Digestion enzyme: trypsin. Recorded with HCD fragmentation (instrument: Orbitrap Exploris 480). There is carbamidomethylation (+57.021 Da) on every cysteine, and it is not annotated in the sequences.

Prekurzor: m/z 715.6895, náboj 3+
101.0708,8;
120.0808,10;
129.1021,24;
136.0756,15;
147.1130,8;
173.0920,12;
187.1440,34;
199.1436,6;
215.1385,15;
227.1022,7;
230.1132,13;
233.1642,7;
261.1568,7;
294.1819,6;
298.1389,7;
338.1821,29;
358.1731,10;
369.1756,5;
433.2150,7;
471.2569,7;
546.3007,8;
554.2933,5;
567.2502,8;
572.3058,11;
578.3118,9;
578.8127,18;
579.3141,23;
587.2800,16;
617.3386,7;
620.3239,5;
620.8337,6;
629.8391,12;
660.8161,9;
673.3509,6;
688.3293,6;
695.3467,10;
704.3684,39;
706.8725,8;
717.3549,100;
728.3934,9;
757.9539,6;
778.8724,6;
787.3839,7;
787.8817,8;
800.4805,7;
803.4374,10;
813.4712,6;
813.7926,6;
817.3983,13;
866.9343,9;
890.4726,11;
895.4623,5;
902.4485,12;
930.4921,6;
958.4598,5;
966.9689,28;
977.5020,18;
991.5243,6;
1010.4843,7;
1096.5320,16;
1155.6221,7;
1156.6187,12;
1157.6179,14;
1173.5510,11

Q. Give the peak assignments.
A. y4 at 433.2150; y5 +L at 546.3007; y6 +A at 617.3386; y7 +S at 704.3684; y8 +V at 803.4374; y9 +S at 890.4726; y10 +S at 977.5020; y16++ at 787.3839; b2 +TQ at 230.1132; b3 +Q at 358.1731; b4 +L at 471.2569; b5 +T at 572.3058; y16-NH3++ at 778.8724; b5-H2O at 554.2933; internal PEA at 298.1389; Q immonium at 101.0708; y16++ 13C at 787.8817

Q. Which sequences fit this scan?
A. TQQLTPEANGQSSVSALNGSR
Probability: 99%
Other candidates: n/a